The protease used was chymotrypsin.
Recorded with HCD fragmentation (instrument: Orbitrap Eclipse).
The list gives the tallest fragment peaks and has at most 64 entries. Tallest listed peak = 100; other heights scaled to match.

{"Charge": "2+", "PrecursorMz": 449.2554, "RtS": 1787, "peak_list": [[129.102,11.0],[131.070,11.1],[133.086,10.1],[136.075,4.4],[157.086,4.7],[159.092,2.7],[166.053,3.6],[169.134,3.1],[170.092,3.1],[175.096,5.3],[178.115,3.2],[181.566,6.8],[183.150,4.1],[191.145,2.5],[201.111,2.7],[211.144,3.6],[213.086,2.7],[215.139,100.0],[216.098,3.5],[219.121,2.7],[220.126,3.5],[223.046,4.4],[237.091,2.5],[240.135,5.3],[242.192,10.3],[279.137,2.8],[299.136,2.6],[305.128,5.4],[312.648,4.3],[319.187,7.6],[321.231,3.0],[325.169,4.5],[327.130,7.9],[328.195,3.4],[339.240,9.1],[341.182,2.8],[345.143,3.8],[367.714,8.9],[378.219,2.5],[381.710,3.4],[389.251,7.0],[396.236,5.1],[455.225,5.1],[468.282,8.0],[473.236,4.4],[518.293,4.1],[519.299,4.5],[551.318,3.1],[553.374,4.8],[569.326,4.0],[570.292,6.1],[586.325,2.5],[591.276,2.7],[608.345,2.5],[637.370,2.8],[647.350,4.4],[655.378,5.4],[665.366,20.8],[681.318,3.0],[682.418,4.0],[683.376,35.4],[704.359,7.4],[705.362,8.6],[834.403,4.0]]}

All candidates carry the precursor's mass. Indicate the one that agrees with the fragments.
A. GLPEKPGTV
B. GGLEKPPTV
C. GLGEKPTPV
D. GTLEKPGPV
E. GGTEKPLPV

(E)
Series b and y, matched ions: 0 for A, 0 for B, 2 for C, 2 for D and 8 for E.

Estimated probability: 99%
Explained peaks: y2 215.139 | y5 553.374 | y6 682.418 | b3 216.098 | b4 345.143 | b5 473.236 | b6 570.292 | b7 683.376 | b4-H2O 327.130 | b5-H2O 455.225 | b7-H2O 665.366 | b8-H2O 2+ 381.710 | a7 655.378 | PL-CO internal 183.150 | PL internal 211.144 | KPL internal 339.240 | EKPL internal 468.282